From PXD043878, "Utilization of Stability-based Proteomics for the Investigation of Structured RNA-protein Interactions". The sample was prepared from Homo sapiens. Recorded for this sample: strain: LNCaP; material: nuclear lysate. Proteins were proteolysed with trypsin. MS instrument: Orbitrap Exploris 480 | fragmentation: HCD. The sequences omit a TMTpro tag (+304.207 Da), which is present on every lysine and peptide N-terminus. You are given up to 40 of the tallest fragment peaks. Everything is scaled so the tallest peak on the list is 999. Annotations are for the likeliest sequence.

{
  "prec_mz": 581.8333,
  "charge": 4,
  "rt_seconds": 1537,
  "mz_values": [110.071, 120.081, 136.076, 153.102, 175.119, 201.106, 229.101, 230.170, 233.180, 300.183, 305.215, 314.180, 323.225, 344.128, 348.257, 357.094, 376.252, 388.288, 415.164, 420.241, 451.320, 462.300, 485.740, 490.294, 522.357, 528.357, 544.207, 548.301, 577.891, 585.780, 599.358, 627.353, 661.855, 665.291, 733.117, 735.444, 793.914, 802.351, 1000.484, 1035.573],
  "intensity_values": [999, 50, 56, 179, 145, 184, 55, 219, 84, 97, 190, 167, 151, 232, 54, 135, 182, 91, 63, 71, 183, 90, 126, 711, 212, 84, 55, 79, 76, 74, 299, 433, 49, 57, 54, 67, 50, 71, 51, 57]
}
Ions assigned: 451.320 (y_1 +K), 522.357 (y_2 +A), 528.357 (y_4++ +TK), 577.891 (y_5++ +V), 735.444 (y_8++ +DAE), 376.252 (b_1 +A), 490.294 (b_2 +N), 627.353 (b_3 +H), 314.180 (b_3++), 485.740 (b_6++ +PMD), 585.780 (b_8++ +AE), 348.257 (a_1), 462.300 (a_2), 599.358 (a_3), 201.106 (PM-CO internal), 229.101 (PM internal), 344.128 (PMD internal), 415.164 (PMDA internal), 544.207 (PMDAE internal), 110.071 (imm H), 305.215 (tag ion)
Potential peptides: {"ANHPMDAEVTKAK": "99%"}
PTMs: only the fixed ones; Calculated mass: 2323.3140 Da; Intensity explained: 72%; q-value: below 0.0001; From protein: AP-2 complex subunit alpha-1 (AP2A1, O95782); Neutral mass: 2323.304 Da; Order not fixed by the main ion series: P4-M5, A7-E8, T10-K11